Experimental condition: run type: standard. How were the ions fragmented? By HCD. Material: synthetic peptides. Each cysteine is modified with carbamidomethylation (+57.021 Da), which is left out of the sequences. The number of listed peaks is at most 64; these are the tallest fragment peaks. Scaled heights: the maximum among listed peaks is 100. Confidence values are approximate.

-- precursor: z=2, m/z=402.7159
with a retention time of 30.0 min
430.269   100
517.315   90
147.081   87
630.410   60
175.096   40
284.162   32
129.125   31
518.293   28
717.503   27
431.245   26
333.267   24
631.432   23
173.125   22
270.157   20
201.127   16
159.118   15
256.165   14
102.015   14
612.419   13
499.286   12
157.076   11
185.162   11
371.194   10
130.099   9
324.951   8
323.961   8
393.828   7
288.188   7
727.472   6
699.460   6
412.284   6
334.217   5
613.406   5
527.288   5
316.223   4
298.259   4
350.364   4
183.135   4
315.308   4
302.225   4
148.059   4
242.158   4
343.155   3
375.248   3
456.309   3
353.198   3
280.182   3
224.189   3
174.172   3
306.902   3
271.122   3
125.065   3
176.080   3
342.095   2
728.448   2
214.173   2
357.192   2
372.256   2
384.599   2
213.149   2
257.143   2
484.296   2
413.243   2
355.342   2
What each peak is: -
Rank 1: SSLSPWK
Probability correct: 0.60
Alternatives: none close
Measured neutral mass: 803.417 Da